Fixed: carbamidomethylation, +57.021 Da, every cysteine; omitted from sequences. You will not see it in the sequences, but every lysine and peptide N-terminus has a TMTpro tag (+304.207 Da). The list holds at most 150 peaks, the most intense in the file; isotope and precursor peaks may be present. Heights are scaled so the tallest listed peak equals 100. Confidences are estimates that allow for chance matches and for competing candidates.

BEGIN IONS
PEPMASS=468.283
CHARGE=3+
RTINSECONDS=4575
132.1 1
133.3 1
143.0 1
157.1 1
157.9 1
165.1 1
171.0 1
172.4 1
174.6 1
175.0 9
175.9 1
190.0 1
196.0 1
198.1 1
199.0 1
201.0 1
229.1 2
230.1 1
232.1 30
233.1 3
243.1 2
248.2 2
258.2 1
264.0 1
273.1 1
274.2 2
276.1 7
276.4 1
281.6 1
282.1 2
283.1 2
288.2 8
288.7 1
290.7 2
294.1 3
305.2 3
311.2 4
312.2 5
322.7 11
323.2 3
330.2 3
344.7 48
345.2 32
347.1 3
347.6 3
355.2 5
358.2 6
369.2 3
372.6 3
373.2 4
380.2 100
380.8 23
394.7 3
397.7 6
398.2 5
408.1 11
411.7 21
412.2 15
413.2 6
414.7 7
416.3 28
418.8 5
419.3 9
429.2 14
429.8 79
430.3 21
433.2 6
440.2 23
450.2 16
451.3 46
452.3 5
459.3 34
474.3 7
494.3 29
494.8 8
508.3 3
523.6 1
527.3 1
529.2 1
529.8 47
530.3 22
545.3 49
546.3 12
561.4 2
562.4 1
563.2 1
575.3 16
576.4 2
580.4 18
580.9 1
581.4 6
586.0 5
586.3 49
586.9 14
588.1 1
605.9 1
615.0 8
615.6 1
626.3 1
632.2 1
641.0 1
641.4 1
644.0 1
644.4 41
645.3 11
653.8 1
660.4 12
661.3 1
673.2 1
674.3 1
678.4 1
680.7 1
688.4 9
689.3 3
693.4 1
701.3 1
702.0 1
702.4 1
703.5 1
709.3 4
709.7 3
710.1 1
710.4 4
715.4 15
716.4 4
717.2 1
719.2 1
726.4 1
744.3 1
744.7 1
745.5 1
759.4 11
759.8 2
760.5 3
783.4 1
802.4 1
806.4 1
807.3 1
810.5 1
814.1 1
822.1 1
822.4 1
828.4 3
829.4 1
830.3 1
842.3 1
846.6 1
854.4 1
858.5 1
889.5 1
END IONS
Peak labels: y1 = 175.0; y2 = 232.1; y3 = 345.2; y4 = 416.3; y5 = 545.3; y6 = 644.4; y6++ = 322.7; y7 = 715.4; y7++ = 358.2; y8 = 828.4; y8++ = 414.7; b3 = 575.3; b4 = 688.4; b4++ = 344.7; b5 = 759.4; b5++ = 380.2; b6++ = 429.8; b7++ = 494.3; b8++ = 529.8; b9++ = 586.3; b10++ = 615.0; y4-H2O = 398.2; a2 = 419.3; y5 13C = 546.3; b3 13C = 576.4; y6 13C = 645.3; b4 13C = 689.3; y7 13C = 716.4; y8 13C = 829.4
Best hit: AAQLAVEALGR
Probability correct: 0.99
Cleavages seen: 8 of 10; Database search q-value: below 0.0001; Order not fixed by the main ion series: A1-Q3

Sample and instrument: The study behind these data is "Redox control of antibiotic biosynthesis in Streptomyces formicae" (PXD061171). The sample comes from Streptomyces formicae. Protease: trypsin. Fragment spectra were generated by CID and measured on Orbitrap Eclipse. Fragment masses are of low resolution, good to about 0.5 m/z.